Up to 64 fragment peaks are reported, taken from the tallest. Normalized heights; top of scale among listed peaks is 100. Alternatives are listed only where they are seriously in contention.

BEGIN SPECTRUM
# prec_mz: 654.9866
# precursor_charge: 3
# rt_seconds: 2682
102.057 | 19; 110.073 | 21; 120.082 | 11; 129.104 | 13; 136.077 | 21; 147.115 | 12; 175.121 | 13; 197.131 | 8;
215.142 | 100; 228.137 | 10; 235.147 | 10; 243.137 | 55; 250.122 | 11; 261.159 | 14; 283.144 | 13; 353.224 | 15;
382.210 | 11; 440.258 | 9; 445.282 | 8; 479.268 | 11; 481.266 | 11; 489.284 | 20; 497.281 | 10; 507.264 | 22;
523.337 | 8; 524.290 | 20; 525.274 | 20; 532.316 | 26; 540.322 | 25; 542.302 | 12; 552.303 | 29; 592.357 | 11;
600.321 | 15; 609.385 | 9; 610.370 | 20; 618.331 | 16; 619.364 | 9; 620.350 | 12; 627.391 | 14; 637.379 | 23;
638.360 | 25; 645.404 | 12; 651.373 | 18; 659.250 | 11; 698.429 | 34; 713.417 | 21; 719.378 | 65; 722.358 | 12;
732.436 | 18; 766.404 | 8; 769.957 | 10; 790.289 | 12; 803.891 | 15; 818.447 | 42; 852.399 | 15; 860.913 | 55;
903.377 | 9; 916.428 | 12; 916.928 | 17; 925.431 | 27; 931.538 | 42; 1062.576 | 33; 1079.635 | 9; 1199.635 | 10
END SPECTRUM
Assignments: {"a2+": 215.142, "y6+": 719.378, "b2+": 243.137, "y14++": 860.913, "y8+": 931.538, "y7+": 818.447, "y9+": 1062.576, "y15++": 925.431, "imm Y": 136.077, "imm H": 110.073, "y4+": 489.284, "imm E": 102.057, "y15-NH3++": 916.928, "y5+": 618.331, "y13++": 803.891, "y10++": 600.321, "y14-NH3++": 852.399, "y1+": 175.121, "y15-H2O++": 916.428, "y12++": 722.358, "int HMLV": 481.266, "y10+": 1199.635}
Rank 1: LENYDEHMLVTENSLR [99%]
Formula: C83H131N23O30S | Precursor mass error: +11.5 ppm | Source protein: MerR family transcriptional regulator (RAK27_17290, A0AAW9K9Y9)

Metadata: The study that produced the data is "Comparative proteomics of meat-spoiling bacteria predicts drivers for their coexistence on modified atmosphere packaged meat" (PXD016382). Experimental condition: material: bacterial cells; medium: meat simulation medium; time: exponential growth phase. Enzyme used for proteolysis: trypsin. Acquisition details: instrument Q Exactive HF-X, fragmentation HCD.